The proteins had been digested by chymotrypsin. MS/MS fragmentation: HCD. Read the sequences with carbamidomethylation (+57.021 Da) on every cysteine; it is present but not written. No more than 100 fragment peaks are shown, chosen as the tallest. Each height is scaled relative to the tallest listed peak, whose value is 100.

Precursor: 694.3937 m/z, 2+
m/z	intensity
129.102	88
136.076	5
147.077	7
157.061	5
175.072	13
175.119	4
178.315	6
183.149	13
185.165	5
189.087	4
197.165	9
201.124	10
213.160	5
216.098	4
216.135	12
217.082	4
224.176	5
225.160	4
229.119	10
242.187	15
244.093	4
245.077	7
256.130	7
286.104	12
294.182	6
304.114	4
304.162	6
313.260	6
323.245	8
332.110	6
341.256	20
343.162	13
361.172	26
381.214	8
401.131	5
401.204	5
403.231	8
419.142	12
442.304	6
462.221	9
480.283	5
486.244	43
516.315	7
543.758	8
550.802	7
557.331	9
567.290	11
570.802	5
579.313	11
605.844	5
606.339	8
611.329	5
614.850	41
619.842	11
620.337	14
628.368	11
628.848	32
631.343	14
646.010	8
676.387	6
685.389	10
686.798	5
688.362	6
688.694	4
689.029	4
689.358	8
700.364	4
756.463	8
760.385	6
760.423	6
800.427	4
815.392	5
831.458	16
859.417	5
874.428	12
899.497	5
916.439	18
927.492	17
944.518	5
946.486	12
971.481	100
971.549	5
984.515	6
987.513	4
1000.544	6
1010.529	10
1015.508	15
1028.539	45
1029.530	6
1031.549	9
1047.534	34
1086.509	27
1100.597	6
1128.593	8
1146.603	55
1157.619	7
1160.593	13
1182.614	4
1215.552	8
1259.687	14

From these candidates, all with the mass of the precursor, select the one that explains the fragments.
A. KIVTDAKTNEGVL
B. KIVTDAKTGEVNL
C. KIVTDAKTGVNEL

Choose A, KIVTDAKTNEGVL. Matched b and y fragment ions: 18 for A, 13 for B and 13 for C.

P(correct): 0.99
Fragment annotation: y11 = 1146.603 | y10 = 1047.534 | b12(2+) = 628.848 | b3 = 341.256 | y8 = 831.458 | b2 = 242.187 | y12 = 1259.687 | b12-NH3(2+) = 620.337 | y9 = 946.486 | b11(2+) = 579.313 | b6 = 628.368 | b12-H2O(2+) = 619.842 | precursor-H2O(2+) = 685.389 | b5 = 557.331 | y11-H2O = 1128.593 | b3-H2O = 323.245 | b7 = 756.463 | b11 = 1157.619 | b10(2+) = 550.802 | b10 = 1100.597 | y10-H2O = 1029.530 | b4 = 442.304 | a3 = 313.260 | y7 = 760.423 | b11-NH3(2+) = 570.802 | y2-H2O = 213.160 | b2-H2O = 224.176 | b9 = 971.549 | b2-NH3 = 225.160